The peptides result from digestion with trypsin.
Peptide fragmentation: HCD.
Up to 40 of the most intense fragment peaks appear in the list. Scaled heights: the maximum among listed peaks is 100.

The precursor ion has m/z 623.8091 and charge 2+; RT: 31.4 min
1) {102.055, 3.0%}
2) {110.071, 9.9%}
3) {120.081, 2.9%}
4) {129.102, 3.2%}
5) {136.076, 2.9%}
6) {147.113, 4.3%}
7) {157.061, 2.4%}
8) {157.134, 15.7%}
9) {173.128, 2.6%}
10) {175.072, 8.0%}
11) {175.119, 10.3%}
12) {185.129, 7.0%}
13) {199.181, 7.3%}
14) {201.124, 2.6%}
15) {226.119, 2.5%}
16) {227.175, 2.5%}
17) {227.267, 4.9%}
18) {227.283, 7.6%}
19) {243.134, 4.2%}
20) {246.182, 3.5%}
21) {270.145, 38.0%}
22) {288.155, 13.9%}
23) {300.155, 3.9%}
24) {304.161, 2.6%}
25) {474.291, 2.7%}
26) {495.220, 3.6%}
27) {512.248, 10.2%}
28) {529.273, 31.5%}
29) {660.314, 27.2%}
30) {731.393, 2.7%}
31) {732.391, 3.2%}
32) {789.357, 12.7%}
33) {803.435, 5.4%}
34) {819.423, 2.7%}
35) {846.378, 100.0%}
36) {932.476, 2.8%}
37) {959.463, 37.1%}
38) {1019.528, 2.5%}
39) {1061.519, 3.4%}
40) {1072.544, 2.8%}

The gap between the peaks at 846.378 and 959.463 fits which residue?
The residue mass of leucine or isoleucine (L/I) is 113.084, which matches the gap of 113.085.

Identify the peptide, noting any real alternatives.
SSLLGEMPQER
Estimated probability: 99%

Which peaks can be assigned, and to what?
102.06 = E immonium; 157.06 = b2-H2O; 173.13 = internal SL-CO; 175.07 = b2; 175.12 = y1; 199.18 = internal LL-CO; 201.12 = internal SL; 226.12 = internal PQ; 227.18 = internal LL; 270.15 = b3-H2O; 288.16 = b3; 300.16 = internal LGE; 304.16 = y2; 512.25 = y4-NH3; 529.27 = y4; 660.31 = y5; 789.36 = y6; 846.38 = y7; 959.46 = y8; 1072.54 = y9

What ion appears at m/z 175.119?
The ion observed at m/z 175.119 is y1. It represents the last residue (R), charge 1+.

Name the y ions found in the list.
y1, y2, y4, y5, y6, y7, y8 and y9.

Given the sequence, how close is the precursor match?
The error is +1.1 ppm relative to the theoretical m/z of 623.8084.

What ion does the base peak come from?
The peak at m/z 846.378 belongs to y7, i.e. the last 7 residues (GEMPQER), charge 1+.